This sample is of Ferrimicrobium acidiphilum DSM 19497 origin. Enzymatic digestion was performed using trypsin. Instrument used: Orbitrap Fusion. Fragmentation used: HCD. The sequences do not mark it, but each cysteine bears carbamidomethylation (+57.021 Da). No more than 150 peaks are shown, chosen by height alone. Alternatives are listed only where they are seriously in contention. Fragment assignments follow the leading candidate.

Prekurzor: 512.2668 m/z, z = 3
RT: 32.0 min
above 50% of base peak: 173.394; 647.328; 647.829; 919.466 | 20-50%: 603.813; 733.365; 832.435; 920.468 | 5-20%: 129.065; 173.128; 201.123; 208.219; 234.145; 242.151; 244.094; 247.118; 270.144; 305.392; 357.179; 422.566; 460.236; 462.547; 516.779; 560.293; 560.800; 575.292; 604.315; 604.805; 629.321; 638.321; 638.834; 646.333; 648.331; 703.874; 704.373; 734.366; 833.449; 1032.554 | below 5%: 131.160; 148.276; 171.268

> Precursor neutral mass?
Using (m/z − 1.00728) × 3, the mass is 1533.779 Da.

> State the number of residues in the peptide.
16 amino acid residues.

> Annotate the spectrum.
y2 234.145, y5 575.292, y6 646.333, y7 733.365, y8 832.435, y9 919.466, y9 2+ 460.236, y10 1032.554, y10 2+ 516.779, y11 2+ 560.293, y12 2+ 603.813, y13 2+ 647.328, y14 2+ 703.874, b2 129.065, b3 242.151, y13-H2O 2+ 638.321, int LS-CO 173.128, int LS 201.123, y11 2+ isotope 560.800, y12 2+ isotope 604.315, y13 2+ isotope 647.829, y13 2+ 2nd isotope 648.331, y14 2+ isotope 704.373, y7 isotope 734.366, y9 isotope 920.468

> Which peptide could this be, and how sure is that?
GALSSSLSVSAHGFSK (99%)

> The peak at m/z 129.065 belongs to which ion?
You are looking at b2 at m/z 129.065, which corresponds to the first 2 residues (GA), charge 1+.

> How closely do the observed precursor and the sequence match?
The error is -0.1 ppm relative to the theoretical m/z of 512.2669.